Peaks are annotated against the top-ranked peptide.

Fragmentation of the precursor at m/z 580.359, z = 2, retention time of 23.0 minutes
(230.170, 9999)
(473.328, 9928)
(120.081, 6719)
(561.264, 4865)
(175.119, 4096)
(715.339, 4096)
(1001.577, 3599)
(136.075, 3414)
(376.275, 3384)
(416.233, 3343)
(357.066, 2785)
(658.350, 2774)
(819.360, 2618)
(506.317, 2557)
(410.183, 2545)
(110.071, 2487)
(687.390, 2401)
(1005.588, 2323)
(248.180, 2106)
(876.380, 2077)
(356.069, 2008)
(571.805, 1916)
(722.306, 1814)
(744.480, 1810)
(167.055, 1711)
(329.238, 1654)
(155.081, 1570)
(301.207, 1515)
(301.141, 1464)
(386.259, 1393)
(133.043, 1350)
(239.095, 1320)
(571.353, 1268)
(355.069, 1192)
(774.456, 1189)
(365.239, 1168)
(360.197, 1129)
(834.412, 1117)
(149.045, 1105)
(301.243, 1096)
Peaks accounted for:
ion	m/z
y1	376.275
y2	473.328
y5	744.480
b1	301.207
b2	416.233
b5	687.390
p-H2O++	571.353
whole tag	230.170
Putative peptide: (tmt)-ADTGLPK(tmt)
Confidence: 95%
Close rivals: none found
Chemical formula: C46[13C]8H92N10[15N]2O15
Calculated monoisotopic mass: 1158.7014 Da
Share of listed intensity explained: 31%
Cleavages seen: 4 of 6
Source protein: DNA mismatch repair protein MutS (mutS, A0A6P1ZJL9)
Position in protein: 465-471
Observed mass: 1158.703 Da

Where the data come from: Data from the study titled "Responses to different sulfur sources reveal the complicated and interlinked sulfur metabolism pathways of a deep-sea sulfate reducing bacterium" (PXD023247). Sample species: Oceanidesulfovibrio marinus. The sample: run type: fraction series; strain: CS1; material: cells. The protease used was trypsin. Data were collected with HCD fragmentation on Q Exactive Plus.